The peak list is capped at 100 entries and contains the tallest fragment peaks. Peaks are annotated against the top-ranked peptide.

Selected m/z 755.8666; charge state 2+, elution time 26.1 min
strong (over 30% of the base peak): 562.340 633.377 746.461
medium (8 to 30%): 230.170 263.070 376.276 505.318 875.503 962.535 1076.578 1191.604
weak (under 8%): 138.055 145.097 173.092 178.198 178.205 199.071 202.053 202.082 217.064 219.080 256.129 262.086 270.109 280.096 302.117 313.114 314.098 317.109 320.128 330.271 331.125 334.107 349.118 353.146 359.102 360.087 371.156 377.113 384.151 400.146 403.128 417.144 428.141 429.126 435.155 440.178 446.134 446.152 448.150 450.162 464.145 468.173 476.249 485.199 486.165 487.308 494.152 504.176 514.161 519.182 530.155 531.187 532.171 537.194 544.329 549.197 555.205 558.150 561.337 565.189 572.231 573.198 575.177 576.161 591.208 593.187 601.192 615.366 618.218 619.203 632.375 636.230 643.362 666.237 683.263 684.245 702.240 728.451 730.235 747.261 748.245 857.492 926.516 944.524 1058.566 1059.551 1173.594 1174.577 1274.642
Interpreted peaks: 376.276 [y1 +K[TMT6plex]] | 505.318 [y2 +E] | 562.340 [y3 +G] | 633.377 [y4 +A] | 746.461 [y5 +I] | 875.503 [y6 +E] | 962.535 [y7 +S] | 1076.578 [y8 +N] | 1191.604 [y9 +D] | 173.092 [b2 +TA] | 320.128 [b3 +M[Oxidation]] | 435.155 [b4 +D] | 549.197 [b5 +N] | 636.230 [b6 +S] | 487.308 [y2-H2O] | 544.329 [y3-H2O] | 615.366 [y4-H2O] | 728.451 [y5-H2O] | 857.492 [y6-H2O] | 944.524 [y7-H2O] | 1058.566 [y8-H2O] | 1059.551 [y8-NH3] | 1173.594 [y9-H2O] | 1174.577 [y9-NH3] | 1274.642 [y10-CH4SO] | 256.129 [b3-CH4SO] | 302.117 [b3-H2O] | 371.156 [b4-CH4SO] | 417.144 [b4-H2O] | 485.199 [b5-CH4SO] | 531.187 [b5-H2O] | 532.171 [b5-NH3] | 572.231 [b6-CH4SO] | 618.218 [b6-H2O] | 619.203 [b6-NH3] | 747.261 [b7-H2O] | 748.245 [b7-NH3] | 145.097 [a2] | 202.082 [internal NS] | 219.080 [internal AM[Oxidation]] | 263.070 [internal M[Oxidation]D] | 313.114 [internal NSE-H2O] | 317.109 [internal DNS] | 331.125 [internal NSE] | 334.107 [internal AM[Oxidation]D] | 377.113 [internal M[Oxidation]DN] | 446.152 [internal DNSE] | 448.150 [internal AM[Oxidation]DN] | 464.145 [internal M[Oxidation]DNS] | 230.170 [whole tag]
Likeliest peptide: TAM[Oxidation]DNSEIAGEK[TMT6plex]
Conf.: confident, 99%
Modifications: oxidation on M3 and a TMT 6/10/11-plex tag on K12; Error: +0.2 ppm; Share of listed intensity explained: 85%; Bond coverage: 10 of 11; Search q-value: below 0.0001; Protein match: MICOS complex subunit Mic60 (Immt, Q8CAQ8); Residues whose order the peaks leave open: T1-A2

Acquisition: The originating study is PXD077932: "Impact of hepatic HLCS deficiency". The sample was prepared from Mus musculus. Sample details: run type: fraction series; material: liver; genotype: Hlcs floxed; time: 24 h fasted; tmt mix: eGFP-injected control and iCre-injected Hlcs liver knockout; fraction: 23. Digestion protease: trypsin. Instrument and fragmentation method: Orbitrap Fusion Lumos, HCD.